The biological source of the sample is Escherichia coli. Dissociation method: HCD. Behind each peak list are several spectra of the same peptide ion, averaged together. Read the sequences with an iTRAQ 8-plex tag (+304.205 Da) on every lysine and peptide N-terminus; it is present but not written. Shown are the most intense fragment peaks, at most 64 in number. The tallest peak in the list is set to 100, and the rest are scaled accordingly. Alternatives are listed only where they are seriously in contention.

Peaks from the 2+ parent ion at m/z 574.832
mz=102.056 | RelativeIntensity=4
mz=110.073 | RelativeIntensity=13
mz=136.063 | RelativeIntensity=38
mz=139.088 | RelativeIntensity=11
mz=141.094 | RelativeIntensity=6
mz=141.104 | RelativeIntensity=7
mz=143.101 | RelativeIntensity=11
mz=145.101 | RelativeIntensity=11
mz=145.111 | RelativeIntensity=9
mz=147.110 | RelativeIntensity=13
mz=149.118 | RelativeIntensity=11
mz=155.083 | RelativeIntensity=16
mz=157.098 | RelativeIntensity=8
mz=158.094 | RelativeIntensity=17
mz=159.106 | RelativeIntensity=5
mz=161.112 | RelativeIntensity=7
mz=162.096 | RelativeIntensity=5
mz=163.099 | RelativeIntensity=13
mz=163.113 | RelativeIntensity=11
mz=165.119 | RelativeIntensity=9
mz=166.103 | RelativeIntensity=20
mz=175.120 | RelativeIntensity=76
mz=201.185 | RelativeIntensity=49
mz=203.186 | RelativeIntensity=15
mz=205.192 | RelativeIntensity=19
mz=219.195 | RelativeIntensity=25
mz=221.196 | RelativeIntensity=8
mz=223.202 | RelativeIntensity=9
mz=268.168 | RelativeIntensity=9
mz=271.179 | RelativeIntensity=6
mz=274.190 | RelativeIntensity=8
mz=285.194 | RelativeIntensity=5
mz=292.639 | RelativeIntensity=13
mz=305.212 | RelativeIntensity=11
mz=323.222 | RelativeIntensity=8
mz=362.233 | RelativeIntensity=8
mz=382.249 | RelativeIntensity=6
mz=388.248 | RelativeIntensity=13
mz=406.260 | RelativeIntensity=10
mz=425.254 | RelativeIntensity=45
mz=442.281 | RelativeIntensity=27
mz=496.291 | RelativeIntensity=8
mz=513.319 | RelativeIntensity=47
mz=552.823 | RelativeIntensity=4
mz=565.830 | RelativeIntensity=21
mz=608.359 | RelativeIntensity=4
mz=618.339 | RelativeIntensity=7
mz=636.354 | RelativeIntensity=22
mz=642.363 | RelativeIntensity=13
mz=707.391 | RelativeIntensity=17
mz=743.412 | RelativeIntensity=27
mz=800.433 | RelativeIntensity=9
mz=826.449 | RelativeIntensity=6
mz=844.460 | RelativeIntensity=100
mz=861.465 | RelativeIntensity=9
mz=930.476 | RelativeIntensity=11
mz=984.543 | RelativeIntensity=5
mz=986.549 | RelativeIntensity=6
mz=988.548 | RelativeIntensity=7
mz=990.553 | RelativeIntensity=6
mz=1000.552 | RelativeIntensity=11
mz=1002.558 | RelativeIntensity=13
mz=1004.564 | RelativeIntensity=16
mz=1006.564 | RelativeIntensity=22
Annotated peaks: y1 +R at 175.120; y4 +PGL at 442.281; y5 +A at 513.319; y6 +E at 642.363; y7 +T at 743.412; b1 +T at 406.260; b3 +TE at 636.354; b4 +A at 707.391; b6 +PG at 861.465; y1-NH3 at 158.094; y2-NH3 at 271.179; y4-NH3 at 425.254; y5-NH3 at 496.291; b3-H2O at 618.339; a3 at 608.359; p-H2O^2 at 565.830; int(PGL) at 268.168; immonium E at 102.056; intact tag at 305.212
What it could be:
1) TTEAPGLR (0.99)
Molecular formula: C42[13C]7H85N14[15N]O16
Calculated monoisotopic mass: 1147.6504 Da
Explained intensity: 38%
Bonds covered: 6 of 7
Protein: Lysine-specific permease LysP (lysP, P25737)
Location: 7-14
Species: Escherichia coli